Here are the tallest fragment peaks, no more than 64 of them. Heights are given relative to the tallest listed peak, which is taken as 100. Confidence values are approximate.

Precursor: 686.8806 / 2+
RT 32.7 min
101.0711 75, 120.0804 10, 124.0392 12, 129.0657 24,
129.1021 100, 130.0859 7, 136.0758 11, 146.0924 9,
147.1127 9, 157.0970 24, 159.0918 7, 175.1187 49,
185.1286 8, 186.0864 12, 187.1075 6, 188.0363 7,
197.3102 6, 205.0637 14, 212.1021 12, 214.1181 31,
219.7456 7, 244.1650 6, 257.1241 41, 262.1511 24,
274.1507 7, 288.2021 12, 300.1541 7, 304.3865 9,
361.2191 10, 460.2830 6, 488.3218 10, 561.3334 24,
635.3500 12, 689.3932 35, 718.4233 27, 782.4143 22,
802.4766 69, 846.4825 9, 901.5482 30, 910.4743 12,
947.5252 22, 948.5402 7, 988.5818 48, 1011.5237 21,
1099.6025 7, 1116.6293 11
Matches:
- AGQQSVLQTVVSR [99%]
Matched intensity: 51%; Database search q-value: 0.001; Protein match: Sidoreflexin (PCOR1329_LOCUS58042, A0ABN9VII3); Protein positions: 295-307; Observed mass: 1371.747 Da; Order taken from the database: A1-G2
Assigned peaks: 101.0711 = a2; 129.0657 = b2; 175.1187 = y1; 186.0864 = GQ internal; 187.1075 = SV internal; 257.1241 = b3; 262.1511 = y2; 361.2191 = y3; 460.2830 = y4; 561.3334 = y5; 689.3932 = y6; 802.4766 = y7; 901.5482 = y8; 988.5818 = y9; 1099.6025 = y10-NH3; 1116.6293 = y10

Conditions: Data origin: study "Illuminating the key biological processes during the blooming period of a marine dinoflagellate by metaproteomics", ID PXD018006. The biological source of the sample is Prorocentrum donghaiense. Recorded for this sample: material: cells (field phytoplankton); setting: coastal sea, dinoflagellate bloom area; extract: tryptic peptides, high-pH reversed-phase fraction. Protein digestion was performed with trypsin. Fragment spectra were generated by HCD and measured on Q Exactive HF.